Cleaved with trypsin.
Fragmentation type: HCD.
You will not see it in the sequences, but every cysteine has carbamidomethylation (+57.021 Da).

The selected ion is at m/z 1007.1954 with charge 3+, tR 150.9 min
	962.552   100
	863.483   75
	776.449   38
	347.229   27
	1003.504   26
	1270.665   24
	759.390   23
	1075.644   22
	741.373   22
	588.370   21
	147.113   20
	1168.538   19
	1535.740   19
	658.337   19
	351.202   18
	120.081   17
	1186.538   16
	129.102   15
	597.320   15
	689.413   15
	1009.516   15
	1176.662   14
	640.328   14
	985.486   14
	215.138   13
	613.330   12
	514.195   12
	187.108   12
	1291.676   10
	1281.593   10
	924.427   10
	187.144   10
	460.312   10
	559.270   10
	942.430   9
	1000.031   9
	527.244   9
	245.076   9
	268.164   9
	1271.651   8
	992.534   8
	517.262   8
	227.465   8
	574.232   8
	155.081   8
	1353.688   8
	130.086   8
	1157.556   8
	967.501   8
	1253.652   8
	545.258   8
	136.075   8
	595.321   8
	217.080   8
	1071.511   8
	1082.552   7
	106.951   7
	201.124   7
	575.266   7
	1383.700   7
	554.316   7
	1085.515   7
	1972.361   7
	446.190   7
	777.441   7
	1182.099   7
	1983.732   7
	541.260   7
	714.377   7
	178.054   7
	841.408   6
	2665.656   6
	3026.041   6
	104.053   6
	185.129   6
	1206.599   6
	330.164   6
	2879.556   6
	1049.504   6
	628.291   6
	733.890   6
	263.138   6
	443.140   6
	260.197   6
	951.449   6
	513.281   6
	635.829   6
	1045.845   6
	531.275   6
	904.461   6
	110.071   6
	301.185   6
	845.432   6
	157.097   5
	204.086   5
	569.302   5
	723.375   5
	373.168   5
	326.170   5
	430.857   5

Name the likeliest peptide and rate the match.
{"IATGSEVTPFPGITIDEDTIVSSTGALSLK": "confident, 99%"}

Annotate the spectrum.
[(962.552, "y10"), (863.483, "y9"), (776.449, "y8"), (347.229, "y3"), (1003.504, "b10"), (1270.665, "b13"), (759.390, "b8"), (1075.644, "y11"), (741.373, "b8-H2O"), (588.370, "y6"), (147.113, "y1"), (658.337, "b7"), (120.081, "imm F"), (129.102, "y1-H2O"), (597.320, "PGITID internal"), (689.413, "y7"), (640.328, "b7-H2O"), (985.486, "b10-H2O"), (215.138, "IT internal"), (613.330, "PFPGIT internal"), (187.108, "VS internal"), (187.144, "IT-CO internal"), (460.312, "y4"), (559.270, "b6"), (1000.031, "y20-H2O^2+"), (245.076, "DE internal"), (268.164, "b3-H2O"), (155.081, "PG internal"), (1353.688, "b14-H2O"), (130.086, "y1-NH3"), (217.080, "SE internal"), (201.124, "VT internal"), (541.260, "b6-H2O"), (185.129, "b2"), (330.164, "EVT internal"), (260.197, "y2"), (531.275, "a6"), (373.168, "GSEV internal")]

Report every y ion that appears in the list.
y1, y2, y3, y4, y6, y7, y8, y9, y10 and y11.

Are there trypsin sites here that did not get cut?
No site was missed.

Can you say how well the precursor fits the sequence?
The calculated m/z is 1007.1956, so the error is -0.2 ppm.